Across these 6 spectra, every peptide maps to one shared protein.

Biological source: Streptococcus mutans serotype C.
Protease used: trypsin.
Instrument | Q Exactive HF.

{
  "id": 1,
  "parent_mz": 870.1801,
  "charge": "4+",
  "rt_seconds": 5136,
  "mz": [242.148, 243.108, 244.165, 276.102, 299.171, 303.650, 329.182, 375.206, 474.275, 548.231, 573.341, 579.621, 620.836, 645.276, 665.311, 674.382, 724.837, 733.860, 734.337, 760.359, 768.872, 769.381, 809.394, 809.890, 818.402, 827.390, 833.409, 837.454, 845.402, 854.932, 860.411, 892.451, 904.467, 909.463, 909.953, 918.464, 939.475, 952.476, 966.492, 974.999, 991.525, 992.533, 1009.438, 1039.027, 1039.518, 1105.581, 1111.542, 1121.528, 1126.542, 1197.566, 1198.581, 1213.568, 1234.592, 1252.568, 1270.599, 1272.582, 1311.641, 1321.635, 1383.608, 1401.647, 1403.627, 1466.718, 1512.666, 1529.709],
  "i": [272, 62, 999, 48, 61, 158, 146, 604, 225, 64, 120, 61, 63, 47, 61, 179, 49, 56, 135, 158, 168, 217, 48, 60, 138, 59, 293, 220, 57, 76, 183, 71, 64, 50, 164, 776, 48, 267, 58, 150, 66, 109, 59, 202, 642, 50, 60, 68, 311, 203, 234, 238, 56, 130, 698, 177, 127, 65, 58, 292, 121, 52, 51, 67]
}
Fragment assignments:
* 244.165 = y2
* 375.206 = y3
* 474.275 = y4
* 573.341 = y5
* 674.382 = y6
* 837.454 = y7
* 952.476 = y8
* 1039.518 = y9
* 1126.542 = y10
* 1213.568 = y11
* 1270.599 = y12
* 1401.647 = y13
* 1529.709 = y14
* 329.182 = b3
* 645.276 = b6
* 845.402 = b8
* 1466.718 = b13
* 733.860 = b13++
* 769.381 = b14++
* 833.409 = b15++
* 579.621 = b16+++
* 918.464 = b17++
* 974.999 = b18++
* 1039.027 = b19++
* 1252.568 = y12-H2O
* 1383.608 = y13-H2O
* 1512.666 = y14-NH3
* 827.390 = b8-H2O
* 860.411 = b16-NH3++
* 909.463 = b17-H2O++
* 909.953 = b17-NH3++
* 966.492 = b18-NH3++
* 242.148 = internal-IQ
* 243.108 = internal-QN
* 276.102 = internal-MGS
* 299.171 = internal-QAV
Interpretation: TVQNSDTVKNHELAQAVIQMGSSSDYTVVMPK [firm]

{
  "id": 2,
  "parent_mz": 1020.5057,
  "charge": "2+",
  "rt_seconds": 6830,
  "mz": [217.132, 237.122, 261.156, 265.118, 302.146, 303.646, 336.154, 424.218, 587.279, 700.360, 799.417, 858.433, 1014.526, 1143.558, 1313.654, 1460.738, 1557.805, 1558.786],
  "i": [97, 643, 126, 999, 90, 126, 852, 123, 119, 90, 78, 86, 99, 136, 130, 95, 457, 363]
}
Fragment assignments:
* 261.156 = y2
* 424.218 = y3
* 587.279 = y4
* 700.360 = y5
* 1014.526 = y8
* 1143.558 = y9
* 1313.654 = y11
* 1460.738 = y12
* 1557.805 = y13
* 265.118 = b2
* 336.154 = b3
* 237.122 = a2
* 302.146 = internal-PFG
Interpretation: TYAFPFGIESQVLYYNK [firm]

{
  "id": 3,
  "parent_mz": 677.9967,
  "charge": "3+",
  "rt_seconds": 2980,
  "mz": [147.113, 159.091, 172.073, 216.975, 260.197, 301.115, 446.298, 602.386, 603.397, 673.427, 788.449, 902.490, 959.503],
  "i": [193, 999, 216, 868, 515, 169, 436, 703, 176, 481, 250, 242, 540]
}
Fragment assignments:
* 147.113 = y1
* 260.197 = y2
* 446.298 = y4
* 602.386 = y6
* 673.427 = y7
* 788.449 = y8
* 902.490 = y9
* 959.503 = y10
* 172.073 = b2
* 301.115 = b3
* 159.091 = immonium W
Interpretation: NGEDAKGTNWGNDAGVSVLK [firm]

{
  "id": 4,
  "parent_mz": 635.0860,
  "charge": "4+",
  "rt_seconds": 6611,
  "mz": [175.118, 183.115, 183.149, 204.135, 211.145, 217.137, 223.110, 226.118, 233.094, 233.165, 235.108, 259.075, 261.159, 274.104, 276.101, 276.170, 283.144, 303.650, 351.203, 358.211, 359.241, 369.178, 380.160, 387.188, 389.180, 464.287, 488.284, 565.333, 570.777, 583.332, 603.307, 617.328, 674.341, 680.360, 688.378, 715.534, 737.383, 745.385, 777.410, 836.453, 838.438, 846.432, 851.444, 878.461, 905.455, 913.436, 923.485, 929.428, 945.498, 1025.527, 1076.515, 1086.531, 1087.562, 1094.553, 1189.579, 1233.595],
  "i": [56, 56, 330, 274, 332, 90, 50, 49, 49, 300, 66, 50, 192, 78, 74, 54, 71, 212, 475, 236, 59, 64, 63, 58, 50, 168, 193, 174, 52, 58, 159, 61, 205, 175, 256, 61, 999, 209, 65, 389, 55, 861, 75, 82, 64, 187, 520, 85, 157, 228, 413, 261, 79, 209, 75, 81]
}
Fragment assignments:
* 204.135 = y2
* 351.203 = y3
* 464.287 = y4
* 565.333 = y5
* 680.360 = y6
* 737.383 = y7
* 836.453 = y8
* 923.485 = y9
* 1086.531 = y10
* 276.170 = b2
* 688.378 = b6
* 851.444 = b7
* 1094.553 = b10
* 905.455 = b8-NH3
* 183.149 = internal-PL-CO
* 211.145 = internal-PL
* 233.165 = internal-LF-CO
* 235.108 = internal-AY
* 261.159 = internal-LF
* 274.104 = internal-GDT
* 358.211 = internal-PLF
* 387.188 = internal-GDTL
Interpretation: FKQVNAYATAPLFYSVGDTLFGK [good]

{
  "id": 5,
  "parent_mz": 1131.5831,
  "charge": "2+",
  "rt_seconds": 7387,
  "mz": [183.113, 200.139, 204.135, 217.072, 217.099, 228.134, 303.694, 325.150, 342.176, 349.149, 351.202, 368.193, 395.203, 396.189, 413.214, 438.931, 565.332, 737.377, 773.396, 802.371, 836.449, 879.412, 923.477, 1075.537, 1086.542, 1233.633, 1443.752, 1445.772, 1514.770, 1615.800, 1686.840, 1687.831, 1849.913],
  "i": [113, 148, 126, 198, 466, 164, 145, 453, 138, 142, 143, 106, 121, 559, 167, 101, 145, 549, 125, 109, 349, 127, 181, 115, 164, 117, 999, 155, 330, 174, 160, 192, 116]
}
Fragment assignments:
* 204.135 = y2
* 351.202 = y3
* 565.332 = y5
* 737.377 = y7
* 836.449 = y8
* 923.477 = y9
* 1086.542 = y10
* 1233.633 = y11
* 1443.752 = y13
* 1514.770 = y14
* 1849.913 = y17
* 228.134 = b2
* 342.176 = b3
* 413.214 = b4
* 325.150 = b3-NH3
* 395.203 = b4-H2O
* 396.189 = b4-NH3
* 802.371 = b8-NH3
* 200.139 = a2
* 349.149 = internal-NAY
Interpretation: QVNAYATAPLFYSVGDTLFGK [good]

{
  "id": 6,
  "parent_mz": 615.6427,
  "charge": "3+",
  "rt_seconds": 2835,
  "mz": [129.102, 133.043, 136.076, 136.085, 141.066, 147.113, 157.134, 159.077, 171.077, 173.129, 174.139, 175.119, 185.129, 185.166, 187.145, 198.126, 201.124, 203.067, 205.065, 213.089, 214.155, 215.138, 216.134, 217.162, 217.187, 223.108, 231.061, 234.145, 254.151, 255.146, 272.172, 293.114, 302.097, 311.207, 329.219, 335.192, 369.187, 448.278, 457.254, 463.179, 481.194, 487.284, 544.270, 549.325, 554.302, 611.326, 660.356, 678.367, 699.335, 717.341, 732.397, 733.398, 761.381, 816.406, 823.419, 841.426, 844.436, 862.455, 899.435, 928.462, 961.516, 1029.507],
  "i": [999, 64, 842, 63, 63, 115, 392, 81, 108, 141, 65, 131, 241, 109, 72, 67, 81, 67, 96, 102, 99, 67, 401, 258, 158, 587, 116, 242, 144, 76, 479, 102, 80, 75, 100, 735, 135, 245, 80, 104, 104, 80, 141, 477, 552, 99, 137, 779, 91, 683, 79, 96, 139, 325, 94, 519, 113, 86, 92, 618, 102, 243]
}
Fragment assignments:
* 147.113 = y1
* 234.145 = y2
* 335.192 = y3
* 448.278 = y4
* 549.325 = y5
* 678.367 = y6
* 841.426 = y7
* 928.462 = y8
* 1029.507 = y9
* 216.134 = b2
* 329.219 = b3
* 487.284 = b5
* 717.341 = b7
* 816.406 = b8
* 129.102 = y1-H2O
* 660.356 = y6-H2O
* 823.419 = y7-H2O
* 198.126 = b2-H2O
* 311.207 = b3-H2O
* 141.066 = internal-SA-H2O
* 159.077 = internal-SA
* 173.129 = internal-LS-CO
* 187.145 = internal-TI-CO
* 201.124 = internal-LS
* 203.067 = internal-DD-CO
* 215.138 = internal-TI
* 231.061 = internal-DD
* 293.114 = internal-YE
* 302.097 = internal-ADD
* 481.194 = internal-TSYE
* 136.076 = immonium Y
Interpretation: SKLSADDVTSYETITSK [firm]

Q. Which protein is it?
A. Maltose/maltodextrin ABC transporter, sugar-binding protein MalX (malX, Q8DT28).

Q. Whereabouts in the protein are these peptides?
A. TYAFPFGIESQVLYYNK (136-152), SKLSADDVTSYETITSK (153-169), FKQVNAYATAPLFYSVGDTLFGK (176-198), QVNAYATAPLFYSVGDTLFGK (178-198), NGEDAKGTNWGNDAGVSVLK (199-218), TVQNSDTVKNHELAQAVIQMGSSSDYTVVMPK (341-372).

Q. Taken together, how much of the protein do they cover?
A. 26% (109 of 415 residues).